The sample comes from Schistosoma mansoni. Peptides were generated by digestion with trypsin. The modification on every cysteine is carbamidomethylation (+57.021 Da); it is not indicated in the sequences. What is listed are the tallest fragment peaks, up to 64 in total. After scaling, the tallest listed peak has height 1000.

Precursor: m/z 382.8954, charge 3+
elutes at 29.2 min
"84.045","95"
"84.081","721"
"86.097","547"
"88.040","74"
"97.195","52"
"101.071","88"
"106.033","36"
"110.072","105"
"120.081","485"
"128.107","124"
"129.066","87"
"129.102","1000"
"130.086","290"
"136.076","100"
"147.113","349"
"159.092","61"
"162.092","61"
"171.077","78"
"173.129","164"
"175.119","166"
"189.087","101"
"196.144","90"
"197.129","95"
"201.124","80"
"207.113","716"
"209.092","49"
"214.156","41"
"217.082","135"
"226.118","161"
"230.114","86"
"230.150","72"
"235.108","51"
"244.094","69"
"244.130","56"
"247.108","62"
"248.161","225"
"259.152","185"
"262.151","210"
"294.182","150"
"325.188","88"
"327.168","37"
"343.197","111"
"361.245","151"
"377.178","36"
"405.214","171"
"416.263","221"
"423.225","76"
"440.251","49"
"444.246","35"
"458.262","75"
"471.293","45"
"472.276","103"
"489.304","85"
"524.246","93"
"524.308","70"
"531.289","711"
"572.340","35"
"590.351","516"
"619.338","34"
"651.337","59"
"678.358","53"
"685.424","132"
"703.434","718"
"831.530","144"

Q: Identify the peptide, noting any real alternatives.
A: VTDKLTQLTK 0.99

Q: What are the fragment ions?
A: 84.045 [imm. Q-NH3]; 84.081 [imm. K-NH3]; 86.097 [imm. L/I]; 88.040 [imm. D]; 101.071 [imm. Q]; 129.102 [y1-H2O]; 130.086 [y1-NH3]; 147.113 [y1]; 173.129 [a2]; 201.124 [b2]; 230.150 [y2-H2O]; 248.161 [y2]; 325.188 [internal-LTQ-H2O]; 343.197 [internal-LTQ]; 361.245 [y3]; 444.246 [b4]; 458.262 [internal-TDKL]; 471.293 [y4-H2O]; 472.276 [y4-NH3]; 489.304 [y4]; 524.308 [y9++]; 572.340 [y5-H2O]; 590.351 [y5]; 685.424 [y6-H2O]; 703.434 [y6]; 831.530 [y7]

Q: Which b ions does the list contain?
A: b2 and b4.

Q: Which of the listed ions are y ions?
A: y1, y2, y3, y4, y5, y6, y7 and y9.